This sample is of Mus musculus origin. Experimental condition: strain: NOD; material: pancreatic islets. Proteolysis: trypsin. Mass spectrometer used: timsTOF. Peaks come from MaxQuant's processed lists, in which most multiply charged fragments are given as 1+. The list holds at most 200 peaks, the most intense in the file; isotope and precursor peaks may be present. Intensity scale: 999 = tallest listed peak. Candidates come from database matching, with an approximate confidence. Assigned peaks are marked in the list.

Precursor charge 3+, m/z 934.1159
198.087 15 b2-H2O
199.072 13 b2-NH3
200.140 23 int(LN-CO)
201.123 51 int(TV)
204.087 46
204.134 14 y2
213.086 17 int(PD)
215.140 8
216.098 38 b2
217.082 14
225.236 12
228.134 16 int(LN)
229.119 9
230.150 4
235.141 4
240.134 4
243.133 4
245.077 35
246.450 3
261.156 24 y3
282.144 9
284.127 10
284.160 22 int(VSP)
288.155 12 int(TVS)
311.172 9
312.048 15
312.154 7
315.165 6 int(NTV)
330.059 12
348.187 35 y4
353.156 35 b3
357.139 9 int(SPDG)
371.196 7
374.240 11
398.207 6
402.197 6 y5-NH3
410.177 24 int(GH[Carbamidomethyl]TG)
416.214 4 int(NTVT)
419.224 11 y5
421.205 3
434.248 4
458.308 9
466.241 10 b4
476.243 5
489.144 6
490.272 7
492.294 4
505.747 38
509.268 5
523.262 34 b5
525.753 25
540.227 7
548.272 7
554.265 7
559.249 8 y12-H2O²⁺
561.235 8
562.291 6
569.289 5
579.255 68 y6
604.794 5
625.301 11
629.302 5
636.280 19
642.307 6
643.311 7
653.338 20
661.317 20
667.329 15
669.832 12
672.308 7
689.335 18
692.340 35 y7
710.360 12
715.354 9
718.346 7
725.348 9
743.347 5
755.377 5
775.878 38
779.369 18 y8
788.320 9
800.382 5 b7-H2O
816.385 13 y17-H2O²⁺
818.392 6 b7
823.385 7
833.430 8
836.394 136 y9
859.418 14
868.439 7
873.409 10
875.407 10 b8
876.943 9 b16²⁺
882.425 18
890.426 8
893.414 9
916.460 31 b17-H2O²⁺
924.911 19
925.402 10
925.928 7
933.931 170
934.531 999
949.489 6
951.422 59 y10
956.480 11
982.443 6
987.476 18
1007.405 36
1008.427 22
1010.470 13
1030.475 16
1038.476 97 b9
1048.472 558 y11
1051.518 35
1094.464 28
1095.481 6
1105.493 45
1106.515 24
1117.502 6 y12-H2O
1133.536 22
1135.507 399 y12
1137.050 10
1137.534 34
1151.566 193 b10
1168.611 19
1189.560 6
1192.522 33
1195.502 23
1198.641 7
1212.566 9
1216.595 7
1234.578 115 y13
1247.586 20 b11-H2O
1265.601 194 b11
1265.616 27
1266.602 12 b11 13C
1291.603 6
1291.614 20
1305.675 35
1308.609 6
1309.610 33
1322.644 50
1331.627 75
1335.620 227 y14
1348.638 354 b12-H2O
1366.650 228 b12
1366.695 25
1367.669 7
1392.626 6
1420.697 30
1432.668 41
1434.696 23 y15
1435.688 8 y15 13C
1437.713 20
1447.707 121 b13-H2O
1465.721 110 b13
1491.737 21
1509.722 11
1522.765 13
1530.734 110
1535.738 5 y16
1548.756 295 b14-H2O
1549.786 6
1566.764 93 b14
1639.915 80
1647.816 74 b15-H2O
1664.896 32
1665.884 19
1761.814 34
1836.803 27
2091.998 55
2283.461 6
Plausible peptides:
#1 TNHIGH[Carbamidomethyl]TGYLNTVTVSPDGSLC[Carbamidomethyl]ASGGK (likely, 65%)
#2 TNH[Carbamidomethyl]IGHTGYLNTVTVSPDGSLC[Carbamidomethyl]ASGGK (long shot, 5%)
#3 none of these (long shot, 30%)
Positional isomers that this scan does not fully resolve.
Observed mass: 2799.326 Da